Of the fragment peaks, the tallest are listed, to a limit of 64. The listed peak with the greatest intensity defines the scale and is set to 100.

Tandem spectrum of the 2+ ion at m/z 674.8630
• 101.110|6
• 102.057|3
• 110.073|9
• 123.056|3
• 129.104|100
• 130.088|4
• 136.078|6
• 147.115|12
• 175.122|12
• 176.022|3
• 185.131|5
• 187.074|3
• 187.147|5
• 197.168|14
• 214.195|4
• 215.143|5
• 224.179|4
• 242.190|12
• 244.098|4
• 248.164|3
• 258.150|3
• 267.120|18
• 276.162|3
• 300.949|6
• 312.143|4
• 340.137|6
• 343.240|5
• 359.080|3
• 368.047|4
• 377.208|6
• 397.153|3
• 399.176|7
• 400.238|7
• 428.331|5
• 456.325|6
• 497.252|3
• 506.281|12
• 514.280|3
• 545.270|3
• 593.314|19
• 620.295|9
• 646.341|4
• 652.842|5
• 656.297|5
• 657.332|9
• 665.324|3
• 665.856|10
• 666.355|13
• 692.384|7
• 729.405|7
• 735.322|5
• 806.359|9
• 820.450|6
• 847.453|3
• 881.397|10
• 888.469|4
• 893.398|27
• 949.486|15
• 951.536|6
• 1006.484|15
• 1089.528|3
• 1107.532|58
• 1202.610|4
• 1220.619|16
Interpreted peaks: 101.110 a1, 102.057 immonium E, 129.104 y1-H2O, 130.088 y1-NH3, 147.115 y1, 214.195 a2, 224.179 b2-H2O, 242.190 b2, 258.150 y2-H2O, 276.162 y2, 343.240 b3, 377.208 y3, 428.331 a4, 456.325 b4, 545.270 y10-H2O^2, 620.295 y5, 665.856 precursor-H2O^2, 666.355 precursor-H2O^2 13C, 735.322 y6, 806.359 y7, 893.398 y8, 1006.484 y9, 1089.528 y10-H2O, 1107.532 y10, 1202.610 b11, 1220.619 y11
Possible peptides:
1. KITLSADNETEK (99%)
Molecular formula: C56H97N15O23; Theoretical neutral mass: 1347.6882 Da; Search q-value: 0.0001; Protein: DNA polymerase III PolC-type (polC, A0A1D2JQL0); Species: Brochothrix thermosphacta; Residues the ladder does not order: N8-E9

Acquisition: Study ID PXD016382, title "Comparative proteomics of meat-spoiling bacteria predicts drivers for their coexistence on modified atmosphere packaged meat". The sample: material: bacterial cells; medium: meat simulation medium; time: exponential growth phase. The peptides come from proteins digested with trypsin. Acquisition details: instrument Q Exactive HF-X, fragmentation HCD.